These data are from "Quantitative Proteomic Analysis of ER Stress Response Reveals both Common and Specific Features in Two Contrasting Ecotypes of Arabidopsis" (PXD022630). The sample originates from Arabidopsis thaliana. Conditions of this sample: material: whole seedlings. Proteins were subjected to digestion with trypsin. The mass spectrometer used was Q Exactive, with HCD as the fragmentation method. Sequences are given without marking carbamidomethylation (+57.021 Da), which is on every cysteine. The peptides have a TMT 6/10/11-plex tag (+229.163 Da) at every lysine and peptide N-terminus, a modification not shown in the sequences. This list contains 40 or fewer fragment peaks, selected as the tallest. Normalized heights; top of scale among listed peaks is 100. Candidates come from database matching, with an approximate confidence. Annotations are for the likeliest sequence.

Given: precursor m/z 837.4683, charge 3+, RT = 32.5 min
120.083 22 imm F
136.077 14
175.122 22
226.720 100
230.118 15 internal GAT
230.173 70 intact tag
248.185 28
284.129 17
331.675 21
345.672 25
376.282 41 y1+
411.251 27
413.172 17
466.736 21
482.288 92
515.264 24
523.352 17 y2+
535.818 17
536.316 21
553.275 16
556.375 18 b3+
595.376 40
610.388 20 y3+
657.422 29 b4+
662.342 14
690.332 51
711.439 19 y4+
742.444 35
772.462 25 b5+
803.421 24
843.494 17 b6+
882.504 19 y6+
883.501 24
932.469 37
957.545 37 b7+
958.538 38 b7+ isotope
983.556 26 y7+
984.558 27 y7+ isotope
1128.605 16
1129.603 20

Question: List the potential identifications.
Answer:
1) VNLTN(deam)ANLEGATVTGNTSFK 0.98

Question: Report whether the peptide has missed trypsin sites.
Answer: Zero missed sites.

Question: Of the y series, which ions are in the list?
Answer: y1, y2, y3, y4, y6 and y7.